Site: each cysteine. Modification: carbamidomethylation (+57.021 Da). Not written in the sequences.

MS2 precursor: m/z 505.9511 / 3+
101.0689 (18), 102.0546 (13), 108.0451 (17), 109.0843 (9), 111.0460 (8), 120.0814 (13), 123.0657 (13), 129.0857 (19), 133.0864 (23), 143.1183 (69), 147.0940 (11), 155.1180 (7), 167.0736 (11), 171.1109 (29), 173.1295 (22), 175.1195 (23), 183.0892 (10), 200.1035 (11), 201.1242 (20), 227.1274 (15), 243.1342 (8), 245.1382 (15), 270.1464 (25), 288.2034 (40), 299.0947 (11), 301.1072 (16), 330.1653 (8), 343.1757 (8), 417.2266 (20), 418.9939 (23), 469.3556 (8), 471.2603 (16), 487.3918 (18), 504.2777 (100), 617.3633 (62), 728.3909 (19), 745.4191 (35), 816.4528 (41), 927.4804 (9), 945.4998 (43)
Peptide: GLISSIEAQLSELR
Certainty: 99%
Mods: none
Error: +0.7 ppm
Backbone bonds with an ion: 8 of 13
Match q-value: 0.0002
Protein: Keratin, type I cytoskeletal 13 (KRT13, P13646)
Protein's organism: Homo sapiens
Precursor neutral mass: 1514.831 Da
Peptide ends: one end was not made by the enzyme
Stretches of unproven order: G1-L2, I3-I6, S11-E12
Assignments:
175.1195 → y1 +R
288.2034 → y2 +L
504.2777 → y4 +SE
617.3633 → y5 +L
745.4191 → y6 +Q
816.4528 → y7 +A
945.4998 → y8 +E
171.1109 → b2 +GL
728.3909 → y6-NH3
927.4804 → y8-H2O
143.1183 → a2
173.1295 → internal IS-CO
200.1035 → internal AQ
201.1242 → internal IS
243.1342 → internal IE
330.1653 → internal SIE
102.0546 → Imm-E

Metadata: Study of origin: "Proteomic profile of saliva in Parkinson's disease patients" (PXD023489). Organism: Homo sapiens. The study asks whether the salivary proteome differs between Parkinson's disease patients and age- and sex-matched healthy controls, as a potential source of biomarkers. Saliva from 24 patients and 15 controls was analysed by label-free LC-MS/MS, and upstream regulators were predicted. Conditions of this sample: material: saliva. Digest: trypsin. The instrument in this experiment was Q Exactive.